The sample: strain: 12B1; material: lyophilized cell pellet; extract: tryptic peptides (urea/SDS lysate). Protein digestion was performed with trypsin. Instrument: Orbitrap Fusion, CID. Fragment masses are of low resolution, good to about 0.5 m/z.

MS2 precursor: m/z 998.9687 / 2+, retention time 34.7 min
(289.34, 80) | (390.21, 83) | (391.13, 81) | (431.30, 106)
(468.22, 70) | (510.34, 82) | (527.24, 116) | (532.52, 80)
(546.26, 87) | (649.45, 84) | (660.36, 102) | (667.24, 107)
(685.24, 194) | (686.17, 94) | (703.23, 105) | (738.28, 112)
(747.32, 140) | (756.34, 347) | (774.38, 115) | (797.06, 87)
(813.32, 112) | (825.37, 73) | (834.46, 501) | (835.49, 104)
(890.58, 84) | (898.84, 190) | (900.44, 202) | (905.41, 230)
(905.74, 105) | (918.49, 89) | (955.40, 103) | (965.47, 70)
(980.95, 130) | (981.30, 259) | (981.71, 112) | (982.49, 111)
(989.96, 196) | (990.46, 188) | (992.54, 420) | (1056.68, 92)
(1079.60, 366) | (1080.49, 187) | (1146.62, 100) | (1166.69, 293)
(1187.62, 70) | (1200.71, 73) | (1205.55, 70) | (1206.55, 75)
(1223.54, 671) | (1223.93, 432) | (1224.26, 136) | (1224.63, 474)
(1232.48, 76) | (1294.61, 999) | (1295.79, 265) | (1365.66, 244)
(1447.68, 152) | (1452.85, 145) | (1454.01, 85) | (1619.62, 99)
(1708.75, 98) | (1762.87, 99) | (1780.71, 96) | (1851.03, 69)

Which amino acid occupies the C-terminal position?
Lysine [K].

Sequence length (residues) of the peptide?
Its length is 24 residues.

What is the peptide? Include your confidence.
{"SIEGGTSAAGSSSASSGATAAAAK": "confident, 99%"}

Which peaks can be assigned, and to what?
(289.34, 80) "y3" | (390.21, 83) "?" | (391.13, 81) "?" | (431.30, 106) "y5"
(468.22, 70) "?" | (510.34, 82) "?" | (527.24, 116) "b6-H2O" | (532.52, 80) "y6"
(546.26, 87) "?" | (649.45, 84) "?" | (660.36, 102) "y8" | (667.24, 107) "?"
(685.24, 194) "b8-H2O" | (686.17, 94) "b8-H2O isotope" | (703.23, 105) "b8" | (738.28, 112) "?"
(747.32, 140) "y9" | (756.34, 347) "b9-H2O" | (774.38, 115) "b9" | (797.06, 87) "y20-H2O++"
(813.32, 112) "b10-H2O" | (825.37, 73) "y21-H2O++" | (834.46, 501) "y10" | (835.49, 104) "y10 isotope"
(890.58, 84) "?" | (898.84, 190) "?" | (900.44, 202) "b11-H2O" | (905.41, 230) "y11"
(905.74, 105) "?" | (918.49, 89) "b11" | (955.40, 103) "y23++" | (965.47, 70) "?"
(980.95, 130) "?" | (981.30, 259) "?" | (981.71, 112) "?" | (982.49, 111) "?"
(989.96, 196) "precursor-H2O++" | (990.46, 188) "?" | (992.54, 420) "y12" | (1056.68, 92) "?"
(1079.60, 366) "y13" | (1080.49, 187) "y13 isotope" | (1146.62, 100) "?" | (1166.69, 293) "y14"
(1187.62, 70) "?" | (1200.71, 73) "?" | (1205.55, 70) "y15-H2O" | (1206.55, 75) "y15-NH3"
(1223.54, 671) "y15" | (1223.93, 432) "?" | (1224.26, 136) "?" | (1224.63, 474) "?"
(1232.48, 76) "b15-H2O" | (1294.61, 999) "y16" | (1295.79, 265) "y16 isotope" | (1365.66, 244) "y17"
(1447.68, 152) "b18-H2O" | (1452.85, 145) "y18" | (1454.01, 85) "y18 isotope" | (1619.62, 99) "b20-H2O"
(1708.75, 98) "b21" | (1762.87, 99) "?" | (1780.71, 96) "?" | (1851.03, 69) "b23"

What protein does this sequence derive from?
HECT-type E3 ubiquitin transferase (AB1Y20_001964, A0AB34J6L7), residues 1071 to 1094.

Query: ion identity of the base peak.
m/z 1294.61 is y16: the last 16 residues (AGSSSASSGATAAAAK), charge 1+.